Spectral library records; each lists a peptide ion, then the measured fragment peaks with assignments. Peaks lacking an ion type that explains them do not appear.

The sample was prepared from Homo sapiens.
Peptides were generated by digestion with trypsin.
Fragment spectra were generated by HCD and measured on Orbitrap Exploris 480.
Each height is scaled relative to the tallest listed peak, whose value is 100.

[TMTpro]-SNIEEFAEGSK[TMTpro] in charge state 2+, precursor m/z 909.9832
- 305.215:100 [intact tag]
- 392.247:68 [b1+]
- 451.320:78 [y1+]
- 506.289:88 [b2+]
- 591.380:58 [a3+]
- 595.375:71 [y3+]
- 748.419:53 [b4+]
- 877.461:80 [b5+]
- 1095.569:54 [b7+]
Match confidence: confident

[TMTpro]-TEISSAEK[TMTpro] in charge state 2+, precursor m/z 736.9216
- 305.215:100 [intact tag]
- 378.268:9 [a1+]
- 406.262:47 [b1+]
- 451.320:96 [y1+]
- 507.309:21 [a2+]
- 517.296:14 [b2-H2O+]
- 535.304:95 [b2+]
- 580.362:14 [y2+]
- 648.388:60 [b3+]
- 651.398:22 [y3+]
- 804.437:10 [b5-H2O+]
- 822.454:17 [b5+]
- 825.464:38 [y5+]
- 875.479:12 [b6-H2O+]
- 893.491:14 [b6+]
- 938.549:15 [y6+]
- 1022.534:25 [b7+]
Match confidence: confident

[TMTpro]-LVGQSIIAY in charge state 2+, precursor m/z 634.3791
- 136.076:65 [imm Y]
- 182.081:23 [y1+]
- 305.215:58 [intact tag]
- 418.299:100 [b1+]
- 517.368:47 [b2+]
- 574.388:27 [b3+]
- 702.448:37 [b4+]
- 771.470:49 [b5-H2O+]
- 789.480:66 [b5+]
Match confidence: confident

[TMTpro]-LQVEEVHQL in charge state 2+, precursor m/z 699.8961
- 110.071:100 [imm H]
- 228.134:2 [internal QV]
- 237.135:6 [internal VH]
- 241.082:3 [internal EE-H2O]
- 242.150:15 [y2-H2O+]
- 243.134:10 [y2-NH3+]
- 259.093:4 [internal EE]
- 260.161:3 [y2+]
- 266.125:13 [internal HQ]
- 305.215:14 [intact tag]
- 365.194:2 [internal VHQ]
- 380.194:2 [y3-NH3+]
- 390.305:5 [a1+]
- 397.220:8 [y3+]
- 418.299:17 [b1+]
- 546.358:29 [b2+]
- 645.426:18 [b3+]
- 774.469:24 [b4+]
- 875.518:7 [a5+]
- 903.510:46 [b5+]
- 974.586:4 [a6+]
- 1002.580:16 [b6+]
Match confidence: confident